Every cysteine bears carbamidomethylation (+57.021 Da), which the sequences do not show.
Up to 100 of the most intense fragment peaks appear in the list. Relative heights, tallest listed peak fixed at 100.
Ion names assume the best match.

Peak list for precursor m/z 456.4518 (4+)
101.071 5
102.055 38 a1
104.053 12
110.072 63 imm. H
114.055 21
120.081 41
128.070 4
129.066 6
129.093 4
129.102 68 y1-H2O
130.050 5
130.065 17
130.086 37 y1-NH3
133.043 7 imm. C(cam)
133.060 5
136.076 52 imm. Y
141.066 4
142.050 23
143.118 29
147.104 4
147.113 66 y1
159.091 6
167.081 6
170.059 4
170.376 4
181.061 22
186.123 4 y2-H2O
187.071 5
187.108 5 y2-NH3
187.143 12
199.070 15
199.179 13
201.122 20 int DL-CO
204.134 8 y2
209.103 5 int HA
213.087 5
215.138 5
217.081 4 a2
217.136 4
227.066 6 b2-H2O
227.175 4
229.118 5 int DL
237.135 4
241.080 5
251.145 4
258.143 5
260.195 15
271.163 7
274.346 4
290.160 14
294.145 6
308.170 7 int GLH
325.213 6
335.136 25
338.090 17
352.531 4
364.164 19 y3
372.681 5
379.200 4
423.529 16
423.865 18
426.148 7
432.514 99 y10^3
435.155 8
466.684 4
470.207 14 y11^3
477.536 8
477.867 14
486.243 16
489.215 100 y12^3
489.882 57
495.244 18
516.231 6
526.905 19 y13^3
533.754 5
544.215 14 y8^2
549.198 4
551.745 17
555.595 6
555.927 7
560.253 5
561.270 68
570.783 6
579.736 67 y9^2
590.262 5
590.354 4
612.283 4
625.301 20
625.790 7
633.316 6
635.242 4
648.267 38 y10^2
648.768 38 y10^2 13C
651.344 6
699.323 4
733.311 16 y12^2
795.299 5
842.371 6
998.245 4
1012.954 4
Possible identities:
* EDLGLHAYRCEDCGK [99%]
Modifications: only the fixed ones | Elemental formula: C74H115N23O27S2 | Calculated mass: 1821.7774 Da | Precursor error: +0.4 ppm | Share of listed intensity explained: 51% | Backbone bonds with an ion: 9 of 14 | Protein: Protein sprouty homolog 2 (SPRY2, O43597) | Observed mass: 1821.778 Da | Residues the ladder does not order: E1-D2, Y8-D12

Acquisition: Source organism: Homo sapiens. Experimental condition: material: colorectal tissue, microdissected cells (FFPE); clinical group: adenoma. Digestion was done with trypsin. For these spectra the fragmentation method was HCD.